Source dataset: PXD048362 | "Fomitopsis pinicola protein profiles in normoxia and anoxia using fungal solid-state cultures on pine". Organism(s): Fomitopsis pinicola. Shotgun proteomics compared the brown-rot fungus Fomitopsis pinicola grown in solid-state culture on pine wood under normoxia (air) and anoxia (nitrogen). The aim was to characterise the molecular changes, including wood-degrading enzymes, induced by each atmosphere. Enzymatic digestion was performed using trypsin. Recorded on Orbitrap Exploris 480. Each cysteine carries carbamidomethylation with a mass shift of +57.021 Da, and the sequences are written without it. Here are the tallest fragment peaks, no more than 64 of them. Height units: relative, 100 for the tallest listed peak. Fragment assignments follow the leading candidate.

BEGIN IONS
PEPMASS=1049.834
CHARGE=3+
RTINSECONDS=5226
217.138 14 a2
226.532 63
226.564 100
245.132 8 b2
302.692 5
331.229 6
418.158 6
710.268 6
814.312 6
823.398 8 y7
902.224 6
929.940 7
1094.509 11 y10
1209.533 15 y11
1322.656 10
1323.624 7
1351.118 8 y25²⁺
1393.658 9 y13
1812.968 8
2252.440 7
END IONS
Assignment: MLTTFDGSDDAKPVYLAIDGDVYDVSPSR 0.60 or something else 0.40
Observed mass: 3146.480 Da